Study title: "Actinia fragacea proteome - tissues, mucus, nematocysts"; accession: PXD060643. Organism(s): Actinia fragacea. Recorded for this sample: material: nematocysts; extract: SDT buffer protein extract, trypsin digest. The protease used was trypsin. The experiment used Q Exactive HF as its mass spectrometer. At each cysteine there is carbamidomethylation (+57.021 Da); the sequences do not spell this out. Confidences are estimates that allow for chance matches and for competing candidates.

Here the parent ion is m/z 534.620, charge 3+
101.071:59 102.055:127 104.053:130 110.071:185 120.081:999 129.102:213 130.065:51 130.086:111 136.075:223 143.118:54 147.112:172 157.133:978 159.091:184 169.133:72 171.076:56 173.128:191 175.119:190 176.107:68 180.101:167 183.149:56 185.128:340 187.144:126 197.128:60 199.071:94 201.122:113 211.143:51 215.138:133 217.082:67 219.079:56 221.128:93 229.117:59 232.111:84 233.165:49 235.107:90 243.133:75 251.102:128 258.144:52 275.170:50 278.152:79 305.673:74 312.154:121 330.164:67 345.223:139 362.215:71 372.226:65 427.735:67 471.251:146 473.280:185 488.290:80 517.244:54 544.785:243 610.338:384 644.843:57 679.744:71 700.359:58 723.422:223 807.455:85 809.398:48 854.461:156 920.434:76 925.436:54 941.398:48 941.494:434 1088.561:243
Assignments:
120.08: F immonium
157.13: a2
941.49: y8
610.34: y5
185.13: b2
544.79: y9++
1088.56: y9
723.42: y6
173.13: internal SL-CO
175.12: y1
110.07: H immonium
473.28: y4
854.46: y7
471.25: y8++
345.22: y3
215.14: internal LE-CO
104.05: M immonium
102.06: E immonium
312.15: internal LES-H2O
201.12: internal SL
199.07: internal ES-H2O
235.11: internal FS
243.13: internal LE
305.67: y5++
362.22: y6++
330.16: internal LES
217.08: internal ES
427.74: y7++
101.07: Q immonium
700.36: y12-H2O++
644.84: y11++
219.08: internal SM
Rank 1: ALESLFSMLHQGIR
ID confidence: 99%
Modifications: none
Elemental formula: C71H116N20O20S
Theoretical neutral mass: 1600.8395 Da
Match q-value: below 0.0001
Measured neutral mass: 1600.838 Da
Order not shown by the fragments: A1-L2, S4-L5, G12-I13